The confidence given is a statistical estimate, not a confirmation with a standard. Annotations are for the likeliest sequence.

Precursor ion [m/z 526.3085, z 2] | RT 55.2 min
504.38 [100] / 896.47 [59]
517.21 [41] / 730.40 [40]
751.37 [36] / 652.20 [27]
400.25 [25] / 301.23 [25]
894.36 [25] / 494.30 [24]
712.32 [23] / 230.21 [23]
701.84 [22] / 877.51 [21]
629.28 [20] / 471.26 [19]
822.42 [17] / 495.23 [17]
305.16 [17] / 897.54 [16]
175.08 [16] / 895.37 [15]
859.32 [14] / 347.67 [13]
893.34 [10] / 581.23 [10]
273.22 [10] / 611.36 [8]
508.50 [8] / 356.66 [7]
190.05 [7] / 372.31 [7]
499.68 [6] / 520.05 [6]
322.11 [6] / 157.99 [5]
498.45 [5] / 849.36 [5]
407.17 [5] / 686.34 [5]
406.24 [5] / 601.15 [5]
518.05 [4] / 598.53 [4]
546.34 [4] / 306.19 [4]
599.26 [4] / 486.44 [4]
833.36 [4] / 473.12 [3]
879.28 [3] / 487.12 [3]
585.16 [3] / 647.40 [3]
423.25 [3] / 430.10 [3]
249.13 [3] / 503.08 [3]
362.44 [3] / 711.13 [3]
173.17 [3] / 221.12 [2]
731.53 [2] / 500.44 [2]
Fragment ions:
y1 +R: 175.08
y2 +F: 322.11
y3 +T: 423.25
y5 +GT: 581.23
y6 +A: 652.20
y7 +V: 751.37
b1 +(+229.16)-A: 301.23
b2 +V: 400.25
b3 +A: 471.26
b5 +GT: 629.28
b6 +T: 730.40
b7 +F: 877.51
y1-NH3: 157.99
y2-NH3: 305.16
y3-NH3: 406.24
b5-H2O: 611.36
b6-H2O: 712.32
a1: 273.22
a2: 372.31
prec-H2O++: 517.21
b6 isotope: 731.53
Candidates, best first:
#1 (+229.16)-AVAGTTFR, near certain, 99%
Molecular formula: C44[13C]4H79N12[15N]O13 | Calculated monoisotopic mass: 1050.6025 Da | Share of listed intensity explained: 43% | Bonds covered: 6 of 7 | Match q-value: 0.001 | Residues whose order the peaks leave open: G4-T5

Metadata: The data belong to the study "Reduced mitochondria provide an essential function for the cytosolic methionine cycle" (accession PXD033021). Sample from Paratrimastix pyriformis. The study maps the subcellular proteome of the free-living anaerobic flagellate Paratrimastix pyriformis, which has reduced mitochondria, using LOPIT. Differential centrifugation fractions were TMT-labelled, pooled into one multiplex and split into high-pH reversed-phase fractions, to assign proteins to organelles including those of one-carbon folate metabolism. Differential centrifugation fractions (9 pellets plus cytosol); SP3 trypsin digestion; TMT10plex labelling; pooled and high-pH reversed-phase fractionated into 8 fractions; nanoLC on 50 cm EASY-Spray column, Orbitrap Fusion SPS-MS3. Experimental condition: material: cells; tmt channels: differential centrifugation subcellular fractions (LOPIT). Protease for the digest: trypsin. The spectra come from Orbitrap Fusion, and fragmentation was by CID. The fragment scans are low resolution (about ±0.5 m/z).